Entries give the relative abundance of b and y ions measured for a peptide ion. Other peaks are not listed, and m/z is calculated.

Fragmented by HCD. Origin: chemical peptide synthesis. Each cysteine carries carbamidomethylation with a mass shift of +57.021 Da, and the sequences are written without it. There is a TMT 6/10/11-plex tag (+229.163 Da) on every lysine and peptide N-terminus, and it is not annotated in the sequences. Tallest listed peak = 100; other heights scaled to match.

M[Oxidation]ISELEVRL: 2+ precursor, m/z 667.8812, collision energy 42
132.102	3	y1
288.203	12	y2
377.206	13	b1
387.271	100	y3
490.290	5	b2
516.314	15	y4
577.322	3	b3
602.334	1	b8^2
629.398	20	y5
706.364	12	b4
758.441	7	y6
819.448	5	b5
845.473	21	y7
948.491	5	b6
958.557	13	y8

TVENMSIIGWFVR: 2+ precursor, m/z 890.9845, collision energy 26
175.119	100	y1
274.187	10	y2
331.218	86	b1
421.256	26	y3
430.286	70	b2
559.329	92	b3
607.335	11	y4
664.357	46	y5
673.372	29	b4
777.441	34	y6
804.412	40	b5
977.557	40	y8
1004.528	47	b7
1108.597	16	y9
1117.612	51	b8
1174.634	37	b9
1222.640	45	y10
1351.683	39	y11
1360.713	18	b10
1450.751	34	y12
1507.782	11	b11
1606.850	18	b12

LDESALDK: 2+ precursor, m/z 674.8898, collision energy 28
343.254	23	b1
376.276	100	y1
458.281	52	b2
491.303	15	y2
587.324	20	b3
604.387	11	y3
745.393	13	b5
762.456	18	y5
858.477	9	b6
891.498	24	y6
973.504	48	b7
1006.525	19	y7

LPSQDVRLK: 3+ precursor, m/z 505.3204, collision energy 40
323.234	4	y3^2
343.254	43	b1
372.768	100	y4^2
376.276	28	y1
430.282	1	y5^2
440.307	2	b2
489.360	26	y2
513.301	2	b7^2
527.339	7	b3
537.827	2	y7^2
586.353	27	y8^2
655.398	3	b4
744.529	3	y4
770.425	24	b5
869.493	1	b6
1074.647	1	y7
1171.700	3	y8

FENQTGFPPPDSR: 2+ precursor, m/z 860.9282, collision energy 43
175.119	20	y1
262.151	100	y2
377.239	15	b1
474.231	5	y4
506.281	18	b2
571.283	8	y5
608.291	6	y11^2
620.324	12	b3
668.336	18	y6
748.383	10	b4
815.405	2	y7
849.430	9	b5
872.426	4	y8
906.452	20	b6
973.474	3	y9
1053.520	7	b7
1215.575	3	y11

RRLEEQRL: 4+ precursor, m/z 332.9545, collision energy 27
132.102	3	y1
181.462	7	b2^3
193.639	1	b1^2
262.171	16	b4^3
271.690	3	b2^2
288.203	9	y2
305.185	100	b5^3
315.182	2	y7^3
347.872	6	b6^3
399.905	2	b7^3
416.262	14	y3
457.274	7	b5^2
521.304	5	b6^2
545.304	9	y4
674.347	3	y5

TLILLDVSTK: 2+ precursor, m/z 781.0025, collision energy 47
331.218	100	b1
376.276	28	y1
444.302	97	b2
477.323	14	y2
557.386	51	b3
564.355	17	y3
663.424	13	y4
670.470	18	b4
778.451	5	y5
783.554	3	b5
891.535	4	y6
898.581	13	b6
1004.619	2	y7

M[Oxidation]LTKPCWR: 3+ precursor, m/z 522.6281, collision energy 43
175.119	65	y1
309.644	1	y4^2
361.198	14	y2
377.206	5	b1
474.801	11	b4^2
488.273	100	y5^2
490.290	1	b2
521.229	4	y3
538.797	20	y6^2
595.339	29	y7^2
603.343	2	b6^2
618.282	38	y4
1076.587	3	y6

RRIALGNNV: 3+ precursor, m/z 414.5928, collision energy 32
118.086	10	y1
232.129	2	y2
271.690	2	b2^2
363.750	1	b4^2
420.292	2	b5^2
448.803	17	b6^2
505.825	100	b7^2
562.846	68	b8^2

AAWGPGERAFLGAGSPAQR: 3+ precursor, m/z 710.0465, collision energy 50
175.119	92	y1
301.207	95	b1
303.178	10	y2
372.244	100	b2
374.215	5	y3
471.267	25	y4
527.785	7	b8^2
558.324	50	b3
615.345	81	b4
636.838	7	b10^2
686.358	9	y7
693.380	3	b11^2
712.398	3	b5
721.891	13	b12^2
743.379	38	y8
757.397	4	y15^2
769.419	15	b6
785.908	3	y16^2
829.436	2	b15^2
856.464	16	y9
898.462	11	b7
1003.532	10	y10
1054.563	4	b8
1074.569	11	y11

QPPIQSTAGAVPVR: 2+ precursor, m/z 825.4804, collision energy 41
175.119	42	y1
274.187	2	y2
358.229	100	b1
371.240	35	y3
455.282	9	b2
470.309	7	y4
493.275	1	y10^2
541.346	5	y5
552.334	1	b3
598.367	15	y6
646.870	13	y13^2
665.418	12	b4
669.404	16	y7
770.452	15	y8
793.477	5	b5
857.484	32	y9
880.509	2	b6
981.557	1	b7
985.543	29	y10
1098.627	13	y11
1109.615	3	b9
1180.652	3	b10
1195.679	29	y12
1292.732	65	y13

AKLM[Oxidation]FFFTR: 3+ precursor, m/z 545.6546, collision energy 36
175.119	100	y1
276.167	7	y2
301.207	19	b1
329.736	28	b2^2
386.278	37	b3^2
423.235	7	y3
459.796	30	b4^2
533.330	37	b5^2
570.303	13	y4
606.864	30	b6^2
667.878	7	y8^2
680.399	19	b7^2
717.372	24	y5
730.922	13	b8^2